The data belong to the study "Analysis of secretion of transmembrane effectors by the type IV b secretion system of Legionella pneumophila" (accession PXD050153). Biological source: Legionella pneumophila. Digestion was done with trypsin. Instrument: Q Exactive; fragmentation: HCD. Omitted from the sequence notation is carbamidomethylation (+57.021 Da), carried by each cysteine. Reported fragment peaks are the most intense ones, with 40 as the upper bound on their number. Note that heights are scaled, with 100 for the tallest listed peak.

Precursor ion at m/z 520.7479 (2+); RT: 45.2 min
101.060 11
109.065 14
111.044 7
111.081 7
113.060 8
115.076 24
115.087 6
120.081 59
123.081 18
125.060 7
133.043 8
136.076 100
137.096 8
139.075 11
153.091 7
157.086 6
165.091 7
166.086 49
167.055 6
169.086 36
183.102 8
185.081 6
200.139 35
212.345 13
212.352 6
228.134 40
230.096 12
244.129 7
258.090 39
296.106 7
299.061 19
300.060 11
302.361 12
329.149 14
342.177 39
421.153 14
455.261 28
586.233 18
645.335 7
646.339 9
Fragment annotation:
y1 +F: 166.086
y2 +Y: 329.149
y4 +PC: 586.233
b2 +NI: 228.134
b3 +N: 342.177
b4 +L: 455.261
a2: 200.139
int(PC-CO): 230.096
int(PC): 258.090
int(PCY): 421.153
imm(F): 120.081
imm(C(cam)): 133.043
imm(Y): 136.076
Ranked matches:
  NINLPCYF (confident)
Formula: C48H69N11O13S
Explained intensity: 61%
Bond coverage: 5 of 7
Peptide ends: one end was not made by the enzyme
Residues the ladder does not order: N1-I2, P5-C6